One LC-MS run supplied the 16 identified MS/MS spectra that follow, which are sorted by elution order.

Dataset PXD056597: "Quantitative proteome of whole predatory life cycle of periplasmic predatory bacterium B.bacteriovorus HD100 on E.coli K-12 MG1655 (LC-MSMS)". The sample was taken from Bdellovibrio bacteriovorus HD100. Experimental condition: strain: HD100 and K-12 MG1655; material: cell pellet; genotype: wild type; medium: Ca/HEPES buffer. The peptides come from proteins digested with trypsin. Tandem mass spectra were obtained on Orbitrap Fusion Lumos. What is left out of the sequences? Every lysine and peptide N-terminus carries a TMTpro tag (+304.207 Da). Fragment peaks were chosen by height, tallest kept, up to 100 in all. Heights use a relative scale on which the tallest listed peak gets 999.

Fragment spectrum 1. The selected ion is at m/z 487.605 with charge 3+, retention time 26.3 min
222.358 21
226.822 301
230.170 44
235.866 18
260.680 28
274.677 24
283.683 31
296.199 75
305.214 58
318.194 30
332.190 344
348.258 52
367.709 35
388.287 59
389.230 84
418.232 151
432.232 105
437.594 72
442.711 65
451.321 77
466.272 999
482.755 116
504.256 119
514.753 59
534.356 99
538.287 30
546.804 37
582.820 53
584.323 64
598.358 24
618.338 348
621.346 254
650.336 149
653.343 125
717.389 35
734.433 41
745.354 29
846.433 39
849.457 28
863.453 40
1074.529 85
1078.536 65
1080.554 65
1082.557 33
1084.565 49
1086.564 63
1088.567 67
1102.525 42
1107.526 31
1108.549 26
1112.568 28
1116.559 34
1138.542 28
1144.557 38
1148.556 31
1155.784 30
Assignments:
mz,ion
451.321,y1 +K
598.358,y2 +M[Oxidation]
274.677,b2 2+ +RS
332.190,b3 2+ +D
367.709,b4 2+ +A
863.453,b5 +E
432.232,b5 2+
534.356,y2-CH4SO
734.433,y4-CH4SO
717.389,b4-NH3
846.433,b5-NH3
466.272,precursor-CH4SO 3+
305.214,tag ion
Plausible peptides:
1) RSDAEM[Oxidation]K | 0.90
PTMs: oxidation on M6 | Explained intensity: 38% | Bonds covered: 5 of 6 | Stretches of unproven order: R1-S2

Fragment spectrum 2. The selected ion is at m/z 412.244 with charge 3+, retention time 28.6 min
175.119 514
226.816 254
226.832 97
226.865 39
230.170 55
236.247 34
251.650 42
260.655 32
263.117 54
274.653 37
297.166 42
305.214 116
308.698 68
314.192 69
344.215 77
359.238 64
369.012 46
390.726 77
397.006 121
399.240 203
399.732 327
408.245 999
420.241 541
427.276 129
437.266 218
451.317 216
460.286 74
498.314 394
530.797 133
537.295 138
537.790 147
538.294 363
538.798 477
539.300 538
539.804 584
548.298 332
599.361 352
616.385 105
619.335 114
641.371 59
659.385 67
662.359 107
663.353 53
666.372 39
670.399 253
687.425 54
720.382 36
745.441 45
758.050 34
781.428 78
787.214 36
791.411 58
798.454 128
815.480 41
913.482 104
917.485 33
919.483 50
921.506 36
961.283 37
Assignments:
mz,ion
175.119,y1 +R
616.385,y5
308.698,y5 2+
687.425,y6 +A
344.215,y6 2+
815.480,y7 +Q
408.245,y7 2+
420.241,b1 +D
548.298,b2 +Q
619.335,b3 +A
720.382,b4 +T
791.411,b5 +A
314.192,y2-NH3
427.276,y3-NH3
498.314,y4-NH3
599.361,y5-NH3
670.399,y6-NH3
798.454,y7-NH3
399.240,y7-H2O 2+
399.732,y7-NH3 2+
305.214,tag ion
Plausible peptides:
1) DQATALRR | 0.99
PTMs: only the fixed ones | Explained intensity: 51% | Bonds covered: 6 of 7 | Stretches of unproven order: L6-R7

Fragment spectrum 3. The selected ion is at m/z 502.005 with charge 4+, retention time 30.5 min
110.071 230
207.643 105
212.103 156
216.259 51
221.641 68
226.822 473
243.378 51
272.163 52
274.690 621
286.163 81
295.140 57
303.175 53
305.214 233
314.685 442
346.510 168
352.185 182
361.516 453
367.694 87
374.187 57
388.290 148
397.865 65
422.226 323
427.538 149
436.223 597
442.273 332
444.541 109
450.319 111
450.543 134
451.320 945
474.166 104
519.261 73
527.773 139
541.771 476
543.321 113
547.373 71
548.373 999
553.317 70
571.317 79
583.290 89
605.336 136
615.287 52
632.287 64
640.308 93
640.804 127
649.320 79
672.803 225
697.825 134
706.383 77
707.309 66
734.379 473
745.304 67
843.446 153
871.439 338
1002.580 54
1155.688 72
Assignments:
mz,ion
451.320,y1 +K
548.373,y2 +P
274.690,y2 2+
519.261,y6 2+
442.273,b1 +H
221.641,b1 2+
605.336,b2 +Y
303.175,b2 2+
734.379,b3 +E
367.694,b3 2+
871.439,b4 +H
436.223,b4 2+
541.771,b6 2+ +PN
361.516,b6 3+
706.383,a3
843.446,a4
212.103,internal PN
110.071,immonium H
305.214,tag ion
Plausible peptides:
1) HYEHPNEDMPK | 0.99
PTMs: only the fixed ones | Explained intensity: 59% | Bonds covered: 8 of 10 | Stretches of unproven order: E7-M9

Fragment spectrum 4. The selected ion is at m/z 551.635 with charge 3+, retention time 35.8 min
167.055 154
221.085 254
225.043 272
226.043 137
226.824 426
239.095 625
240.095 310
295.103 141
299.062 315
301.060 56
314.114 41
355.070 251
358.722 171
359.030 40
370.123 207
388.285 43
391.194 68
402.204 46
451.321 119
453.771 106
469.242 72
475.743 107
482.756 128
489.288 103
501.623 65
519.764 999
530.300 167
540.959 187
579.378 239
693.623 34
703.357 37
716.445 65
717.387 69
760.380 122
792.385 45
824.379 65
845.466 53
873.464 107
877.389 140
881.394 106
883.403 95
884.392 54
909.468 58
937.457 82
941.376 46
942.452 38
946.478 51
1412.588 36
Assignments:
mz,ion
451.321,y1 +K
579.378,y3 +GA
716.445,y4 +H
358.722,y4 2+
824.379,b5
937.457,b6 +L
703.357,b4-CH4SO
760.380,b5-CH4SO
873.464,b6-CH4SO
909.468,a6
530.300,precursor-CH4SO 3+
Plausible peptides:
1) GM[Oxidation]EEGLHGAK | 0.90
PTMs: oxidation on M2 | Explained intensity: 17% | Bonds covered: 4 of 9 | Stretches of unproven order: G1-G5, G8-A9

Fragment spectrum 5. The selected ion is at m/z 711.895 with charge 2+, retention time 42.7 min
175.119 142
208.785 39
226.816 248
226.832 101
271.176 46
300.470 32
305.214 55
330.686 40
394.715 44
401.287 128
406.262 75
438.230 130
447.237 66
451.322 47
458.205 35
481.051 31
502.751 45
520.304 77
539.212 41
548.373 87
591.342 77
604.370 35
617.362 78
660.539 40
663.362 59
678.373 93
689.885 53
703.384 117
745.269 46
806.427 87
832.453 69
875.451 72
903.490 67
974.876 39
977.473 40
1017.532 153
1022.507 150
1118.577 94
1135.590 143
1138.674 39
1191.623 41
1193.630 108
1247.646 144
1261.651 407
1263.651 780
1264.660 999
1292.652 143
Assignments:
mz,ion
175.119,y1 +R
401.287,y3 +LI
617.362,y5 +SE
832.453,y7 +SQ
903.490,y8 +A
1017.532,y9 +N
406.262,b1 +T
520.304,b2 +N
591.342,b3 +A
678.373,b4 +S
806.427,b5 +Q
1022.507,b7 +SE
1135.590,b8 +L
271.176,y2-NH3
875.451,b6-H2O
703.384,precursor-NH3 2+
305.214,tag ion
Plausible peptides:
1) TNASQSELIR | 0.99
PTMs: only the fixed ones | Explained intensity: 29% | Bonds covered: 8 of 9 | Stretches of unproven order: S6-E7

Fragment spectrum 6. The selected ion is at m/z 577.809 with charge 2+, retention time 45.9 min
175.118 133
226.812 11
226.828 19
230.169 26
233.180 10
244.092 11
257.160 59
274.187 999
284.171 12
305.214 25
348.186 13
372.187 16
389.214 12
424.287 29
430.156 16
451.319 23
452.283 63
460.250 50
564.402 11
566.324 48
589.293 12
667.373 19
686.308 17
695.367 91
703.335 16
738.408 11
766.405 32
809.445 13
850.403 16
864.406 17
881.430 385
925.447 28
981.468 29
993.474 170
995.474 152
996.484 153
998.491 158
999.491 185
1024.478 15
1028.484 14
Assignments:
mz,ion
175.118,y1 +R
274.187,y2 +V
389.214,y3 +D
460.250,y4 +A
589.293,y5 +E
703.335,y6 +N
452.283,b1 +F
566.324,b2 +N
695.367,b3 +E
766.405,b4 +A
881.430,b5 +D
257.160,y2-NH3
372.187,y3-NH3
686.308,y6-NH3
864.406,b5-NH3
424.287,a1
667.373,a3
738.408,a4
244.092,internal NE
430.156,internal NEAD
305.214,tag ion
Plausible peptides:
1) FNEADVR | 0.99
PTMs: only the fixed ones | Explained intensity: 66% | Bonds covered: 6 of 6 | Stretches of unproven order: none

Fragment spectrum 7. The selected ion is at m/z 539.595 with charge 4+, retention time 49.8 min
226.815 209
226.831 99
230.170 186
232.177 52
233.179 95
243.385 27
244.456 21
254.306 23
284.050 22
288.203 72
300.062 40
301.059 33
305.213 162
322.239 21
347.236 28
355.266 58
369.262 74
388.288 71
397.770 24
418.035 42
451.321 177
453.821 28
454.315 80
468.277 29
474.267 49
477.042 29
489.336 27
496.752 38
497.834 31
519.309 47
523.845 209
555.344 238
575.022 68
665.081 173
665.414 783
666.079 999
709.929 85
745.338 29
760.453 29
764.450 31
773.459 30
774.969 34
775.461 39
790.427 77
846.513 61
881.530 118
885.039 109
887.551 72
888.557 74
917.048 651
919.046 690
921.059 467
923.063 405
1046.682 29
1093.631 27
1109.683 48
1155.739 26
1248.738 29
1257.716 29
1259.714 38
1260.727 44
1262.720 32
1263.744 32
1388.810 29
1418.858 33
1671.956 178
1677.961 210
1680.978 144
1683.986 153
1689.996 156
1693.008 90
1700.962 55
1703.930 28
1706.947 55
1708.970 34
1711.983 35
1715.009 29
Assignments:
mz,ion
451.321,y1 +K
1046.682,y3 +YK
523.845,y3 2+
1248.738,y5 +SD
1418.858,y7 +GL
709.929,y7 2+
369.262,b1 2+ +K
397.770,b2 2+ +G
454.315,b3 2+ +L
497.834,b4 2+ +S
1109.683,b5 +D
555.344,b5 2+
305.213,tag ion
Plausible peptides:
1) KGLSDYKK | 0.90
PTMs: only the fixed ones | Explained intensity: 14% | Bonds covered: 6 of 7 | Stretches of unproven order: Y6-K7

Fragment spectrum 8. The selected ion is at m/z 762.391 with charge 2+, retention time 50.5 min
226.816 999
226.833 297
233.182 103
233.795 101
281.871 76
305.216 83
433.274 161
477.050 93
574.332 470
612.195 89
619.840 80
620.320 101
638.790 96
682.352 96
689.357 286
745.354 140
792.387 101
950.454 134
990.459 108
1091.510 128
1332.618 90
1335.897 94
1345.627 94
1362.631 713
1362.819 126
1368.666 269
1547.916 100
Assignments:
mz,ion
574.332,y5
689.357,y6 +D
990.459,y8 +WD
1091.510,y9 +T
433.274,b1 +Q
950.454,b5
305.216,tag ion
Plausible peptides:
1) QTWDDASQIR | 0.90
PTMs: only the fixed ones | Explained intensity: 26% | Bonds covered: 4 of 9 | Stretches of unproven order: W3-D4, A6-R10

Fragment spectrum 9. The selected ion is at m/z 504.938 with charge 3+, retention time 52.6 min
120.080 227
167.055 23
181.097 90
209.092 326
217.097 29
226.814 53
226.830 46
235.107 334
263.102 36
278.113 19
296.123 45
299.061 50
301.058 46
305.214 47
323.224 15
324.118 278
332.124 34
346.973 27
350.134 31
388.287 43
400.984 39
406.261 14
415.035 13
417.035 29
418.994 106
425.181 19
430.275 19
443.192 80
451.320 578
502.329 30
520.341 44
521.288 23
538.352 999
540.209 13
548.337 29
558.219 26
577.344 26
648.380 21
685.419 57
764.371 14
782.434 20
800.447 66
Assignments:
mz,ion
430.275,y4
577.344,y5 +F
648.380,y6 +A
406.261,b1 +T
521.288,b2 +D
764.371,b4 +QD
120.080,immonium F
305.214,tag ion
Plausible peptides:
1) TDQDTAFVGVR | 0.90
PTMs: only the fixed ones | Explained intensity: 10% | Bonds covered: 6 of 10 | Stretches of unproven order: Q3-D4, V8-R11

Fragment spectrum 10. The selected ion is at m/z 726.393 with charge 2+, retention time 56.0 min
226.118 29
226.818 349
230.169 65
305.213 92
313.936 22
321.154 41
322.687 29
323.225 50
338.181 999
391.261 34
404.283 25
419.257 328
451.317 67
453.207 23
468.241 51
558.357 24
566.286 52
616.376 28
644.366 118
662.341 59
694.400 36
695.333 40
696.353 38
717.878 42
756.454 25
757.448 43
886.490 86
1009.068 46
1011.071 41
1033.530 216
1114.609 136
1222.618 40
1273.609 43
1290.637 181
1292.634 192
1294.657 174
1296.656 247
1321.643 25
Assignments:
mz,ion
338.181,y2 +YR
453.207,y3 +D
566.286,y4 +I
695.333,y5 +E
1033.530,y8 +PQI
419.257,b1 +N
644.366,b3 +PQ
757.448,b4 +I
886.490,b5 +E
1114.609,b7 +ID
321.154,y2-NH3
391.261,a1
616.376,a3
717.878,precursor-NH3 2+
226.118,internal PQ
468.241,internal PQIE
696.353,internal PQIEID
305.213,tag ion
Plausible peptides:
1) NPQIEIDYR | 0.99
PTMs: only the fixed ones | Explained intensity: 58% | Bonds covered: 6 of 8 | Stretches of unproven order: P2-Q3, Y8-R9

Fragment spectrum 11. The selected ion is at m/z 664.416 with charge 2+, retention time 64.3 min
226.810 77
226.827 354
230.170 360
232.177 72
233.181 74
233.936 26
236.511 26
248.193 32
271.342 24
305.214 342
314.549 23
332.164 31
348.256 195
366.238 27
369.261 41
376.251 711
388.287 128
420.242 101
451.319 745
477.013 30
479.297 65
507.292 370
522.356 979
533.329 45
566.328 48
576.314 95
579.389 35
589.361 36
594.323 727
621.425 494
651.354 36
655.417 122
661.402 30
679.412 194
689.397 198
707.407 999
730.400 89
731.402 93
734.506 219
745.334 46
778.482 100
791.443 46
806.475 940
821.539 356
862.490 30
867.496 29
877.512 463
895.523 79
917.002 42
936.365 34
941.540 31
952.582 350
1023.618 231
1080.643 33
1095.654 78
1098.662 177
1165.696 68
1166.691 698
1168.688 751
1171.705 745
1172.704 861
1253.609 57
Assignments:
mz,ion
451.319,y1 +K
522.356,y2 +A
621.425,y3 +V
734.506,y4 +L
821.539,y5 +S
952.582,y6 +M
376.251,b1 +A
507.292,b2 +M
594.323,b3 +S
707.407,b4 +L
806.475,b5 +V
877.512,b6 +A
576.314,b3-H2O
689.397,b4-H2O
348.256,a1
479.297,a2
566.328,a3
679.412,a4
778.482,a5
655.417,precursor-H2O 2+
332.164,internal MSL
305.214,tag ion
Plausible peptides:
1) AMSLVAK | 0.99
PTMs: only the fixed ones | Explained intensity: 60% | Bonds covered: 6 of 6 | Stretches of unproven order: none

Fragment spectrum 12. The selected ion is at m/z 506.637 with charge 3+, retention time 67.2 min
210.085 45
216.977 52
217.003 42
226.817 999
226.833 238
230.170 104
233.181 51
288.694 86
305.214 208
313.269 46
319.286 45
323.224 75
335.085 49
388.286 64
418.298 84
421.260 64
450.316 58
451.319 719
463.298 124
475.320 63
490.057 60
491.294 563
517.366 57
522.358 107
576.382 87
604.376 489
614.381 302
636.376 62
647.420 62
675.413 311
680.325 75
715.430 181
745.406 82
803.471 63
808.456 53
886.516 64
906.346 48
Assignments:
mz,ion
451.319,y1 +K
614.381,y2 +Y
715.430,y3 +T
491.294,b1 +W
604.376,b2 +I
675.413,b3 +A
803.471,b4 +Q
886.516,b5-H2O
463.298,a1
576.382,a2
647.420,a3
305.214,tag ion
Plausible peptides:
1) WIAQTYK | 0.99
PTMs: only the fixed ones | Explained intensity: 54% | Bonds covered: 6 of 6 | Stretches of unproven order: none

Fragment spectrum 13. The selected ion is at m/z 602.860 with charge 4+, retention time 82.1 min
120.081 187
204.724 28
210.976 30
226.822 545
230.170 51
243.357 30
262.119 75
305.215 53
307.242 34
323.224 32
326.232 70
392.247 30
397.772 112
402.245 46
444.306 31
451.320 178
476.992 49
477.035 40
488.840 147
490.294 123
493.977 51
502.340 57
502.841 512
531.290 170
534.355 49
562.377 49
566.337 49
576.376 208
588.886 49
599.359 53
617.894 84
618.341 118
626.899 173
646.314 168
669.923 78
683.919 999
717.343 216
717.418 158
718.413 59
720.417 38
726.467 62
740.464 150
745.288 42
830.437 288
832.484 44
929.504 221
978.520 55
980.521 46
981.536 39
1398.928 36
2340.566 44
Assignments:
mz,ion
402.245,y3 +INR
531.290,y4 +E
646.314,y5 +D
830.437,y7 +LA
929.504,y8 +V
397.772,b2 2+ +KG
502.841,b4 2+ +PI
576.376,b5 2+ +F
626.899,b6 2+ +T
683.919,b7 2+ +N
740.464,b8 2+ +I
617.894,b6-H2O 2+
120.081,immonium F
305.215,tag ion
Plausible peptides:
1) KGPIFTNIVLADEINR | 0.99
PTMs: only the fixed ones | Explained intensity: 54% | Bonds covered: 10 of 15 | Stretches of unproven order: K1-G2, P3-I4, L10-A11, I14-R16

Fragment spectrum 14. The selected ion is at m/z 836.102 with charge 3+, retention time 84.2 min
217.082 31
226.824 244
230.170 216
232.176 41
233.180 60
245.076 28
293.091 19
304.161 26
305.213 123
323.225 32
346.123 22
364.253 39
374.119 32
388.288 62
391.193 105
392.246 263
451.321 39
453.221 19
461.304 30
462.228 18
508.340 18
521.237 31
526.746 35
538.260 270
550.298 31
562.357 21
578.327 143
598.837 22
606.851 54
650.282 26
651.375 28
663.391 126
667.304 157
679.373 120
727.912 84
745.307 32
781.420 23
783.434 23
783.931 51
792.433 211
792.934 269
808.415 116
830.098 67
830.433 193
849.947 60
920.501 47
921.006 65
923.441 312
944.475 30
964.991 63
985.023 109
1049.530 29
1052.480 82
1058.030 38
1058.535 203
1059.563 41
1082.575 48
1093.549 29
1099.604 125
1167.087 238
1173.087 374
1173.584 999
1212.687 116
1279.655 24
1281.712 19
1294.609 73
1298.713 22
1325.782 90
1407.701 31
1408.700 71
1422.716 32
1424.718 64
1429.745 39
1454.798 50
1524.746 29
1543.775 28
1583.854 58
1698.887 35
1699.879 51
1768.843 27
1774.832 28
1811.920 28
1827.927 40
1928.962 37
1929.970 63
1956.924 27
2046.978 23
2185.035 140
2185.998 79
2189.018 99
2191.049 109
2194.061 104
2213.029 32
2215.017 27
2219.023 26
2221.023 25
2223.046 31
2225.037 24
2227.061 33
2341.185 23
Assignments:
mz,ion
304.161,y2 +ER
391.193,y3 +S
538.260,y4 +F
667.304,y5 +E
1099.604,y6 +K
1212.687,y7 +L
606.851,y7 2+
1325.782,y8 +L
663.391,y8 2+
727.912,y9 2+ +E
1583.854,y10 +E
792.433,y10 2+
1698.887,y11 +D
849.947,y11 2+
1827.927,y12 +E
1928.962,y13 +T
964.991,y13 2+
1058.030,y14 2+ +W
392.246,b1 +S
578.327,b2 +W
679.373,b3 +T
808.415,b4 +E
923.441,b5 +D
1052.480,b6 +E
1294.609,b8 +EL
1407.701,b9 +L
920.501,b10 2+ +K
985.023,b11 2+ +E
521.237,y4-NH3
650.282,y5-NH3
1082.575,y6-NH3
783.434,y10-H2O 2+
364.253,a1
651.375,a3
830.098,precursor-H2O 3+
830.433,precursor-NH3 3+
217.082,internal SE
245.076,internal ED
346.123,internal TED
374.119,internal EDE
305.213,tag ion
792.934,y10 2+ 13C
921.006,b10 2+ 13C
1699.879,y11 13C
1929.970,y13 13C
Plausible peptides:
1) SWTEDEELLKEFSER | 0.99
PTMs: only the fixed ones | Explained intensity: 49% | Bonds covered: 13 of 14 | Stretches of unproven order: E14-R15

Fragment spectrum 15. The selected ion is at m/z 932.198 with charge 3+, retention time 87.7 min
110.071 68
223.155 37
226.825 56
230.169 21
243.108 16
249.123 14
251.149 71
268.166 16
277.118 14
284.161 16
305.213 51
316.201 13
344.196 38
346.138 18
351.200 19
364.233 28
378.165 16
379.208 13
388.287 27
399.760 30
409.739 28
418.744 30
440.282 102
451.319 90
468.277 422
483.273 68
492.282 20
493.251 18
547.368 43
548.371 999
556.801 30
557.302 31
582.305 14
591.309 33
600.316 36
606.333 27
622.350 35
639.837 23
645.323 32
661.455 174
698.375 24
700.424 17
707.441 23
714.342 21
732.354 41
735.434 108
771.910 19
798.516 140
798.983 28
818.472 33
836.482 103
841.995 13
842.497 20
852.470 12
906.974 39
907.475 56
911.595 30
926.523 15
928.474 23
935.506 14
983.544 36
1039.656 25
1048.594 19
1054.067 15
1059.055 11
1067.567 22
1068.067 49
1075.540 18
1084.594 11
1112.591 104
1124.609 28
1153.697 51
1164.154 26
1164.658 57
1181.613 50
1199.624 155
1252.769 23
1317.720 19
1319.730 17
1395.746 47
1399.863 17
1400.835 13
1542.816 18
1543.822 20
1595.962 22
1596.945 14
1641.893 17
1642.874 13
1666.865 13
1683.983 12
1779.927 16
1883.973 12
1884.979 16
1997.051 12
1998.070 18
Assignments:
mz,ion
451.319,y1 +K
548.371,y2 +P
661.455,y3 +L
798.516,y4 +H
399.760,y4 2+
911.595,y5 +I
1039.656,y7 +GA
1153.697,y8 +N
1252.769,y9 +V
700.424,y10 2+ +F
1595.962,y12 +PV
841.995,y13 2+ +S
1164.154,y19 2+
468.277,b1 +Y
622.350,b3 +PG
735.434,b4 +L
836.482,b5 +T
983.544,b6 +F
1112.591,b7 +E
1199.624,b8 +S
1395.746,b10 +PV
1542.816,b11 +F
1641.893,b12 +V
1883.973,b15 +NGA
1997.051,b16 +I
1067.567,b17 2+ +H
818.472,b5-H2O
1181.613,b8-H2O
1059.055,b17-NH3 2+
440.282,a1
707.441,a4
1084.594,a7
926.523,precursor-NH3 3+
223.155,internal IH-CO
243.108,internal NGA
249.123,internal TF
251.149,internal IH
268.166,internal PGL
277.118,internal FE
284.161,internal SPV
344.196,internal PVF
364.233,internal IHL
378.165,internal TFE
379.208,internal GAIH
645.323,internal PGLTFE
110.071,immonium H
305.213,tag ion
842.497,y13 2+ 13C
1068.067,b17 2+ 13C
1164.658,y19 2+ 13C
1543.822,b11 13C
1884.979,b15 13C
1998.070,b16 13C
Plausible peptides:
1) YPGLTFESPVFVNGAIHLPK | 0.99
PTMs: only the fixed ones | Explained intensity: 77% | Bonds covered: 16 of 19 | Stretches of unproven order: P2-G3, P9-V10, G14-A15

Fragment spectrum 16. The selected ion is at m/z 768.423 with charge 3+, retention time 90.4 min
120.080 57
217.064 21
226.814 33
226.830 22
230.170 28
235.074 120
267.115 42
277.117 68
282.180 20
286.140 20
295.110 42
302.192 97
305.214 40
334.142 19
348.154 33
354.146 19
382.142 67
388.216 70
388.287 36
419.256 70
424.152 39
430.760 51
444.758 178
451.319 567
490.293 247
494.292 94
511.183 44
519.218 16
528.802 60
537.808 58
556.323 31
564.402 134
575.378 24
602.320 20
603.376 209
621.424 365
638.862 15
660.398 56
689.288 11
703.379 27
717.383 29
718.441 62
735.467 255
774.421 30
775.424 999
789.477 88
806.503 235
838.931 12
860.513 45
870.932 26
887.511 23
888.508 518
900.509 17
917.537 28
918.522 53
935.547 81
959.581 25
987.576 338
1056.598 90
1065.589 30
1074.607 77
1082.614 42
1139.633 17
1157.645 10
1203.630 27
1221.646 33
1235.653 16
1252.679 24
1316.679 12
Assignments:
mz,ion
451.319,y1 +K
564.402,y2 +L
621.424,y3 +G
735.467,y4 +N
806.503,y5 +A
935.547,y6 +E
1082.614,y7 +F
1316.679,y9 +SM[Oxidation]
419.256,b1 +N
490.293,b2 +A
603.376,b3 +I
660.398,b4 +G
775.424,b5 +D
888.508,b6 +I
987.576,b7 +V
1074.607,b8 +S
1221.646,b9 +M[Oxidation]
718.441,y4-NH3
789.477,y5-NH3
917.537,y6-H2O
918.522,y6-NH3
1065.589,y7-NH3
1252.679,y9-CH4SO
1056.598,b8-H2O
1157.645,b9-CH4SO
1203.630,b9-H2O
575.378,a3
860.513,a6
959.581,a7
217.064,internal SM[Oxidation]-H2O
235.074,internal SM[Oxidation]
267.115,internal M[Oxidation]F-CO
277.117,internal FE
286.140,internal IGD
295.110,internal M[Oxidation]F
334.142,internal VSM[Oxidation]
348.154,internal FEA
382.142,internal SM[Oxidation]F
424.152,internal M[Oxidation]FE
511.183,internal SM[Oxidation]FE
120.080,immonium F
305.214,tag ion
Plausible peptides:
1) NAIGDIVSM[Oxidation]FEANGLK | 0.99
PTMs: oxidation on M9 | Explained intensity: 84% | Bonds covered: 15 of 15 | Stretches of unproven order: none